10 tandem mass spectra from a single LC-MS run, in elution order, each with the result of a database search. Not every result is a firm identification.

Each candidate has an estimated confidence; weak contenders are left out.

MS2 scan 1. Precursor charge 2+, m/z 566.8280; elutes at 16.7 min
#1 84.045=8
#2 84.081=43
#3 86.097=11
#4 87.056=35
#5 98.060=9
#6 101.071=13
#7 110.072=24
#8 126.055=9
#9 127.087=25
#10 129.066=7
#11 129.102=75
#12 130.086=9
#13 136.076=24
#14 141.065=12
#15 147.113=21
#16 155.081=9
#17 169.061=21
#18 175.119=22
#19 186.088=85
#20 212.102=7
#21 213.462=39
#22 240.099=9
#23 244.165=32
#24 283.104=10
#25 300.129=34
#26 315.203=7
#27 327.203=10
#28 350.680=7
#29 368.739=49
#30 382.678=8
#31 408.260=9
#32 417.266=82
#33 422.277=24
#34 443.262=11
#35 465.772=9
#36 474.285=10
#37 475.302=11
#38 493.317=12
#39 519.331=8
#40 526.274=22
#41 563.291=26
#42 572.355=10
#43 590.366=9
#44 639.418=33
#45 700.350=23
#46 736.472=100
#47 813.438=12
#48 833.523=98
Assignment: no confident match
Measured neutral mass: 1131.641 Da

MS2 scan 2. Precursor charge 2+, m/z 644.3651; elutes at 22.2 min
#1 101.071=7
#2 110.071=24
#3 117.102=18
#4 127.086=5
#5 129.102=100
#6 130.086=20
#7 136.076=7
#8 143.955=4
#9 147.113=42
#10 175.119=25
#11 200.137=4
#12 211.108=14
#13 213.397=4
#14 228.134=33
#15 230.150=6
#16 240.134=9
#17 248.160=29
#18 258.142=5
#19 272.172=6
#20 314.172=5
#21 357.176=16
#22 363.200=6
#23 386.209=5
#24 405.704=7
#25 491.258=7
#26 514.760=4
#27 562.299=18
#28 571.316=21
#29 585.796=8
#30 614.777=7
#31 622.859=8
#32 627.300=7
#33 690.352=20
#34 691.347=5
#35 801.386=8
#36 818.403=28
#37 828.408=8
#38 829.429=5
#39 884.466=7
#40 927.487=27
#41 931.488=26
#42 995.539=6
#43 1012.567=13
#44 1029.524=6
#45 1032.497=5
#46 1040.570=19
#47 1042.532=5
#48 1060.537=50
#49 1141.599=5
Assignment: no reliable match
Measured neutral mass: 1286.716 Da

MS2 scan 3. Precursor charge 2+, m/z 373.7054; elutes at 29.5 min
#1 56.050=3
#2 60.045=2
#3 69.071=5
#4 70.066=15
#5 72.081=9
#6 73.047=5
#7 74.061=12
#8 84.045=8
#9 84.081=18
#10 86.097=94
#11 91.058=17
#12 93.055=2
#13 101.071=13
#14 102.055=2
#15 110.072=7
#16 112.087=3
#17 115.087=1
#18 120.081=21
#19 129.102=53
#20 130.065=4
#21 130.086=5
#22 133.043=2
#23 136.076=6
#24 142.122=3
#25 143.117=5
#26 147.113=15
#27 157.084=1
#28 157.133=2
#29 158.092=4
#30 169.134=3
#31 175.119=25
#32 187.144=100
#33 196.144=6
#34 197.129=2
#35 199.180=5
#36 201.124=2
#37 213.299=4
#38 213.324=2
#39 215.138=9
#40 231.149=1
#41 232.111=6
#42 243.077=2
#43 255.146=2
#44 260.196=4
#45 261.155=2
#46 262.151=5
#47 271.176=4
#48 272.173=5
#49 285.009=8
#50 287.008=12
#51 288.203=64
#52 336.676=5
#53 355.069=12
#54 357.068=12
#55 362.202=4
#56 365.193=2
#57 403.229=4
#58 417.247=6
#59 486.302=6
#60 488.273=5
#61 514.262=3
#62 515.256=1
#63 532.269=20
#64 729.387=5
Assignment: TIEAQGK
Match probability: 0.45
Not ruled out: none found
Measured neutral mass: 745.396 Da
Identified fragments: a(1) 74.061; immonium E-H2O 84.045; immonium K-NH3 84.081; immonium L/I 86.097; immonium Q 101.071; immonium E 102.055; y(1)-H2O 129.102; y(1)-NH3 130.086; y(1) 147.113; a(2) 187.144; b(2)-H2O 197.129; b(2) 215.138; prec-NH3 2+ 365.193; y(4) 403.229; y(5)-H2O 514.262; y(5)-NH3 515.256; y(5) 532.269

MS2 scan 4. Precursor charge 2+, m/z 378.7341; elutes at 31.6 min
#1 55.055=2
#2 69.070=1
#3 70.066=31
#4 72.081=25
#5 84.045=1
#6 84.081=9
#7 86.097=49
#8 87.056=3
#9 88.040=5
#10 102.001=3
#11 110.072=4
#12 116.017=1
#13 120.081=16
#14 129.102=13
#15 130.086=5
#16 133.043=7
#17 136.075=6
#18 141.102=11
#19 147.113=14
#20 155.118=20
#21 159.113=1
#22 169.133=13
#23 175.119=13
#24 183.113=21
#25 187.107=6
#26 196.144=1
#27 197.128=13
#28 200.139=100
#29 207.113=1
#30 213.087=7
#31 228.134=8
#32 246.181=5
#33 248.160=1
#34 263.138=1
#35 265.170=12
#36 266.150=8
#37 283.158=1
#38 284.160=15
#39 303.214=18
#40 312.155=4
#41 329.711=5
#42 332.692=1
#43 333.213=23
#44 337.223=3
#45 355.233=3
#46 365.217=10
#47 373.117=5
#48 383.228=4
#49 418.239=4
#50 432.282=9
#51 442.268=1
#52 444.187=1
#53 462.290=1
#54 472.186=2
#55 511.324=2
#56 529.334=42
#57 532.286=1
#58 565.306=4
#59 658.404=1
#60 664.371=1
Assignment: NIPVSVK
Match probability: 0.85
Not ruled out: none found
Modifications: none
Share of listed intensity explained: 68%
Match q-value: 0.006
Source protein: Vitellogenin domain-containing protein (DPMN_192633, A0A9D4BFA6)
Protein positions: 551-557
Taxon: Dreissena polymorpha
Measured neutral mass: 755.454 Da
Identified fragments: immonium P 70.066; immonium V 72.081; immonium K-NH3 84.081; immonium L/I 86.097; a(1) 87.056; y(1)-H2O 129.102; y(1)-NH3 130.086; y(1) 147.113; internal VS-CO 159.113; internal PV-CO 169.133; internal VS 187.107; internal PV 197.128; a(2) 200.139; b(2) 228.134; y(2) 246.181; y(5) 2+ 265.170; internal PVS-H2O 266.150; internal PVS 284.160; y(3) 333.213; internal PVSV 383.228; y(4) 432.282; y(5)-H2O 511.324; y(5) 529.334
Likely co-fragmented peptide: C[+57.0215]PDVVFDKR, 3+, precursor 379.19. Ions: y(1) 175.119; y(2) 303.214; b(3) 373.117; y(3) 418.239; b(4) 472.186; y(4) 565.306

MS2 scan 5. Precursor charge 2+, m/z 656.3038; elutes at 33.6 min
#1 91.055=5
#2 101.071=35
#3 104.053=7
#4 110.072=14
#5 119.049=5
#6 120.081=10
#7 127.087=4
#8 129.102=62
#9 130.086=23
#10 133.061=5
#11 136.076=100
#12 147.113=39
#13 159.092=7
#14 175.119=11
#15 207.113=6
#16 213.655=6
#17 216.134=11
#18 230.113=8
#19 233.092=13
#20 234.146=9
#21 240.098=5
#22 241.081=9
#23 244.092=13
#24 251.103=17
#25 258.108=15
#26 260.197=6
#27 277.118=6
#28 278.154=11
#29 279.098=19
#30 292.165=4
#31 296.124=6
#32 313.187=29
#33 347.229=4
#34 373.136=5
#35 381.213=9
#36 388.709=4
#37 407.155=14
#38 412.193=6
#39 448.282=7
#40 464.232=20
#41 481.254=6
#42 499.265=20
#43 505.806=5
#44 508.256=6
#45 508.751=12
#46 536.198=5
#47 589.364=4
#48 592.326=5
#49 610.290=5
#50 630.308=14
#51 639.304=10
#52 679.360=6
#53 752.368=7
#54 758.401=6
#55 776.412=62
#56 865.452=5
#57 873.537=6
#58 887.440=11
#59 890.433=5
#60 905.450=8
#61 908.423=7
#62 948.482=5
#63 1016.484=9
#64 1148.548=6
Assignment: YDQEPSKWMK
Match probability: 0.99
Not ruled out: none found
Modifications: none
Share of listed intensity explained: 75%
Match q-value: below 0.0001
Source protein: Actin-related protein 3 (DPMN_061012, A0A9D4C722)
Protein positions: 245-254
Taxon: Dreissena polymorpha
Measured neutral mass: 1310.593 Da
Identified fragments: immonium Q 101.071; immonium M 104.053; y(1)-H2O 129.102; y(1)-NH3 130.086; immonium Y 136.076; y(1) 147.113; immonium W 159.092; internal SK 216.134; internal QE-CO 230.113; internal QE-H2O 240.098; internal DQ 244.092; a(2) 251.103; internal QE 258.108; y(2) 278.154; b(2) 279.098; internal PSK 313.187; internal DQE 373.136; y(6) 2+ 388.709; b(3) 407.155; y(3) 464.232; internal PSKW 499.265; y(8)-H2O 2+ 508.256; y(8)-NH3 2+ 508.751; b(4) 536.198; y(4) 592.326; internal PSKWM 630.308; y(5) 679.360; y(6)-H2O 758.401; y(6) 776.412; y(7)-H2O 887.440; y(7) 905.450; y(8)-NH3 1016.484; y(9) 1148.548

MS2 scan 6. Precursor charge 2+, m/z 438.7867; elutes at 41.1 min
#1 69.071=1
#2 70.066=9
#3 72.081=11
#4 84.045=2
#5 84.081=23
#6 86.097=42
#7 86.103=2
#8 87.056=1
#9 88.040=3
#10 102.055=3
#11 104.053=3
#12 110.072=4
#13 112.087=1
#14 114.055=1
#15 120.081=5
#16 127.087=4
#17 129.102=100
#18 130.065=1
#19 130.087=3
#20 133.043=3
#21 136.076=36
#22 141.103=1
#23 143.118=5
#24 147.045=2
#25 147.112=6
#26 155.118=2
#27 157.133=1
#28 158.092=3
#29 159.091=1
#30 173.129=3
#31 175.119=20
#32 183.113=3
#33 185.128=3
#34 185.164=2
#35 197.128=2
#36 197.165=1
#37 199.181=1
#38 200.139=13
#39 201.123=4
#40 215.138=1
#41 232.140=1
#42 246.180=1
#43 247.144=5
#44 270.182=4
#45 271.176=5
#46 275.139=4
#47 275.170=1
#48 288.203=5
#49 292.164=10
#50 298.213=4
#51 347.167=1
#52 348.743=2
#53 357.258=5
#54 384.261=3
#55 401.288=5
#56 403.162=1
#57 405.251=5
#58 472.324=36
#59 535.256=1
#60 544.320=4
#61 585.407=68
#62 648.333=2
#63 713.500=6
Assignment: YKIALIR
Match probability: 0.95
Not ruled out: none found
Modifications: none
Share of listed intensity explained: 56%
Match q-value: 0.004
Source protein: Phosphoglycerate mutase (DPMN_164016, A0A9D4ESX3)
Protein positions: 5-11
Taxon: Dreissena polymorpha
Measured neutral mass: 875.559 Da
Identified fragments: immonium K-NH3 84.081; immonium L/I 86.097; immonium R-NH3 112.087; immonium Y 136.076; internal IA-CO 157.133; y(1)-NH3 158.092; y(1) 175.119; internal IA 185.128; y(2)-NH3 271.176; b(2)-NH3 275.139; y(2) 288.203; b(2) 292.164; internal IAL 298.213; y(6)-NH3 2+ 348.743; y(6) 2+ 357.258; y(3)-NH3 384.261; y(3) 401.288; b(3) 405.251; y(4) 472.324; y(5) 585.407; y(6) 713.500

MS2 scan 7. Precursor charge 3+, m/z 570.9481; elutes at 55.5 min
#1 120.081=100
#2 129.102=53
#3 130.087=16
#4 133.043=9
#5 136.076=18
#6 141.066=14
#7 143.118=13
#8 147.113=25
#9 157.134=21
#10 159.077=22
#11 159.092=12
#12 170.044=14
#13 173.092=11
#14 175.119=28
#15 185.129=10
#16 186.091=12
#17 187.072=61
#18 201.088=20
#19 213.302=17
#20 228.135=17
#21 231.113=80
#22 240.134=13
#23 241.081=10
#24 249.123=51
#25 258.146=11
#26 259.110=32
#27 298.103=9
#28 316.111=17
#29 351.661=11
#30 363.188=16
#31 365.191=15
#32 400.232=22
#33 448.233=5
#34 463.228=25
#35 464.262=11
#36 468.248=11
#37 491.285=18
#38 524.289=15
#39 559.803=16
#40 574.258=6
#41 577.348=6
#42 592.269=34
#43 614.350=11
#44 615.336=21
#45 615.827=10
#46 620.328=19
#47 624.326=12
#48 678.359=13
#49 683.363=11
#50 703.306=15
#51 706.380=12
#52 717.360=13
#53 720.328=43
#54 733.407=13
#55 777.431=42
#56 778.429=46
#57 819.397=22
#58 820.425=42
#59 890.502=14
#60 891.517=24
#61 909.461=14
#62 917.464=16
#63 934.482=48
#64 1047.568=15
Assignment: unassigned
Measured neutral mass: 1709.822 Da

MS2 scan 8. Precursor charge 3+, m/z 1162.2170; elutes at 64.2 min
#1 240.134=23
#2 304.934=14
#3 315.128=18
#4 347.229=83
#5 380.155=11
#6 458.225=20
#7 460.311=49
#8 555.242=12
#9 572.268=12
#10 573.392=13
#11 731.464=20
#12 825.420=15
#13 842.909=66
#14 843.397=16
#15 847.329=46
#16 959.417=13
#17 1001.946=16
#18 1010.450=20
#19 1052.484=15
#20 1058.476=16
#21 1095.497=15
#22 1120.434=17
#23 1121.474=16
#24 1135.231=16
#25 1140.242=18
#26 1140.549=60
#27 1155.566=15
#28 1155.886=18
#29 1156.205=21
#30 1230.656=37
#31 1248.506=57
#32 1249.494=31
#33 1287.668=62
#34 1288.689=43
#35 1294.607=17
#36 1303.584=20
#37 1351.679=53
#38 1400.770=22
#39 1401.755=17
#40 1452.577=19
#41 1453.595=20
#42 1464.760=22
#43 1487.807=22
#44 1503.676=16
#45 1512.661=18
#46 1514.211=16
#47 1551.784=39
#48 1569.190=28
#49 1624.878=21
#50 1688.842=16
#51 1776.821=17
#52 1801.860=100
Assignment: unknown
Measured neutral mass: 3483.629 Da

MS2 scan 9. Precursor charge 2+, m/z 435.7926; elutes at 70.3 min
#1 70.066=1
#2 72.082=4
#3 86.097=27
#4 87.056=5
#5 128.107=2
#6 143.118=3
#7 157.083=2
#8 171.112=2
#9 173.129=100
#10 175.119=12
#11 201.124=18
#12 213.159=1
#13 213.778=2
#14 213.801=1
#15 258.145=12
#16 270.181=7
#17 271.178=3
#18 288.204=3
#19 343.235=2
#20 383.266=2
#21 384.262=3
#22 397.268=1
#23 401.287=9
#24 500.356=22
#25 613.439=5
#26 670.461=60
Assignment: no reliable match
Measured neutral mass: 869.571 Da

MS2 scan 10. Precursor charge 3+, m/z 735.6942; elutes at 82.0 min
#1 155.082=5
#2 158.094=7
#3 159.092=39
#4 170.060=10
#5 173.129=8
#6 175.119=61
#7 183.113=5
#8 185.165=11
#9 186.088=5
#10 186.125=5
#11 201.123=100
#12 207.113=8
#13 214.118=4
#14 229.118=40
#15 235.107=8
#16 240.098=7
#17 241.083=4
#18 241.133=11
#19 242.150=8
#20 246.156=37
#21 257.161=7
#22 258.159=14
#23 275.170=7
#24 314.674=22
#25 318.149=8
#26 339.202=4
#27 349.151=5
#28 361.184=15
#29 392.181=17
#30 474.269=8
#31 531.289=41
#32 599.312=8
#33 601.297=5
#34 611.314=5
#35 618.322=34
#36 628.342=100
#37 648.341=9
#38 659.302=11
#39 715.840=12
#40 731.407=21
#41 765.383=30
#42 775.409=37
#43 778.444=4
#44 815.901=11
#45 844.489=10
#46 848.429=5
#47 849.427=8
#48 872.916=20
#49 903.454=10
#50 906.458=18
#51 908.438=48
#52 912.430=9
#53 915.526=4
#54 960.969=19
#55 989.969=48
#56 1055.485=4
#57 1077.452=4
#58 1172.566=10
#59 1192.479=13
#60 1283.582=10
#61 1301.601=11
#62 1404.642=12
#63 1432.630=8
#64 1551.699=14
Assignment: none found
Measured neutral mass: 2204.061 Da

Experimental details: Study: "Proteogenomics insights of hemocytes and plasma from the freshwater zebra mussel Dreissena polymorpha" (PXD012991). The material is from Dreissena polymorpha. Proteogenomic study of zebra mussel hemolymph combining RNA-seq-derived protein databases with shotgun proteomics to discover immune proteins in hemocytes and plasma. Four hemolymph-derived protein samples were analysed. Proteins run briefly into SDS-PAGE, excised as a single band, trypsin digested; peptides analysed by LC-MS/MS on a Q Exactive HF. Digested with trypsin.